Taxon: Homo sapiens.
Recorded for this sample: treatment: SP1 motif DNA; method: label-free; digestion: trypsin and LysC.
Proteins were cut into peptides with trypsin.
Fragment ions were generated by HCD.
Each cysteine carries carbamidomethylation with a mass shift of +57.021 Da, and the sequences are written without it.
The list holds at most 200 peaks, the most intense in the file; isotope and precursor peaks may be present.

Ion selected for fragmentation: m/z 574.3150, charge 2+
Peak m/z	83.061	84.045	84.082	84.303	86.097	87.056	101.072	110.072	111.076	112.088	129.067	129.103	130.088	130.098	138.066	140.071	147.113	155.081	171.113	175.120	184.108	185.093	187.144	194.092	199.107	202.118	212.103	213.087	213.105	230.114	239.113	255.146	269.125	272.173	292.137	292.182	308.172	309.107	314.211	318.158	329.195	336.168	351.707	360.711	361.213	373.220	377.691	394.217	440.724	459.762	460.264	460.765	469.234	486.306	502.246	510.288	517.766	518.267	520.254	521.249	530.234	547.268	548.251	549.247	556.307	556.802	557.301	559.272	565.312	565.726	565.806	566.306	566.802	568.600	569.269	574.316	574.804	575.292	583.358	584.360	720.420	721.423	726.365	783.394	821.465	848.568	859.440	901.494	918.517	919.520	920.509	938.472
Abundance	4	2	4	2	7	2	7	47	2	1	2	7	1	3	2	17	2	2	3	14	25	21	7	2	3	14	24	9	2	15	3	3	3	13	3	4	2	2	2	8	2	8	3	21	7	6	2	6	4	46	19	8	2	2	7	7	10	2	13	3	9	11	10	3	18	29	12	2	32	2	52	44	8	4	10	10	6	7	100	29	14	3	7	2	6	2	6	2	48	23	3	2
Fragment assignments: 84.045 (imm. Q-NH3), 86.097 (imm. L/I), 101.072 (a1), 110.072 (imm. H), 111.076 (imm. H iso1), 112.088 (imm. R-NH3), 171.113 (int. TP-CO), 175.120 (y1), 199.107 (int. TP), 202.118 (a2), 212.103 (b2-H2O), 213.087 (b2-NH3), 213.105 (b2-H2O iso1), 230.114 (b2), 239.113 (int. TH), 255.146 (y2-NH3), 272.173 (y2), 292.182 (y5²⁺), 318.158 (int. PTH-H2O), 336.168 (int. PTH), 351.707 (y6-H2O²⁺), 360.711 (y6²⁺), 361.213 (y6²⁺ iso1), 373.220 (y3), 459.762 (y8²⁺), 460.264 (y8²⁺ iso1), 460.765 (y8²⁺ iso2), 486.306 (y4), 510.288 (y9²⁺), 547.268 (b5-H2O), 548.251 (b5-NH3), 565.312 (p-H2O²⁺), 565.806 (p-NH3²⁺), 566.306 (p-NH3²⁺ iso1), 574.316 (p²⁺), 583.358 (y5), 584.360 (y5 iso1), 720.420 (y6), 721.423 (y6 iso1), 821.465 (y7), 859.440 (b8-NH3), 901.494 (y8-NH3), 918.517 (y8), 919.520 (y8 iso1)
Top hit: QTPTHPLTPR
Estimated confidence: very high, 99%
Other candidates: none in contention
Elemental formula: C50H82N16O15
Error: +0.8 ppm
Matched intensity: 70%
Cleavages seen: 9 of 9
Species: Homo sapiens
Precursor neutral mass: 1146.615 Da
Stretches of unproven order: none